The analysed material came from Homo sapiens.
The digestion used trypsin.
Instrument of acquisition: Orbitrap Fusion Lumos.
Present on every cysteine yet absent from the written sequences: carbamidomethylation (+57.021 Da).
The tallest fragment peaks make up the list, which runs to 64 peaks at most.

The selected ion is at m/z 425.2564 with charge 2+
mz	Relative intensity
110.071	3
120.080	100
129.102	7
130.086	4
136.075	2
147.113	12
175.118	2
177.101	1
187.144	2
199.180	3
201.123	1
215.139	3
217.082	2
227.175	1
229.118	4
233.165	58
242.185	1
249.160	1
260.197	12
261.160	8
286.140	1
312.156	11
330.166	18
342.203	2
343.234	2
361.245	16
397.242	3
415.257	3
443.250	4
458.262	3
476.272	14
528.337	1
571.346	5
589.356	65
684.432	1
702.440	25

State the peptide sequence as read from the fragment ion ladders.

For the precursor at m/z 425.2564 in charge state 2+, the neutral mass is 848.498 Da.

y series (read from the C-terminus; start 19.018, water plus a proton):
y1 147.113: +128.095 = K
y2 260.197: +113.084 = L/I
y3 361.245: +101.048 = T
y4 476.272: +115.027 = D
y5 589.356: +113.084 = L/I
y6 702.440: +113.084 = L/I
Between the last y ion and the whole peptide (MH+): 147.07 = F

Result: FLLDTLK, 848.501 Da (calculated). These steps cannot tell L from I.

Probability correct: 85%
Other candidates: FILDTLK (prob. 15%)
Annotated peaks for the leading candidate: 147.113 = y1, 260.197 = y2, 361.245 = y3, 476.272 = y4, 589.356 = y5, 702.440 = y6, 261.160 = b2, 129.102 = y1-H2O, 130.086 = y1-NH3, 242.185 = y2-H2O, 343.234 = y3-H2O, 458.262 = y4-H2O, 571.346 = y5-H2O, 684.432 = y6-H2O, 233.165 = a2, 187.144 = internal TL-CO, 199.180 = internal LL-CO, 201.123 = internal LD-CO, 215.139 = internal TL, 217.082 = internal DT, 227.175 = internal LL, 229.118 = internal LD, 312.156 = internal LDT-H2O, 330.166 = internal LDT, 342.203 = internal LLD, 443.250 = internal LLDT, 120.080 = immonium F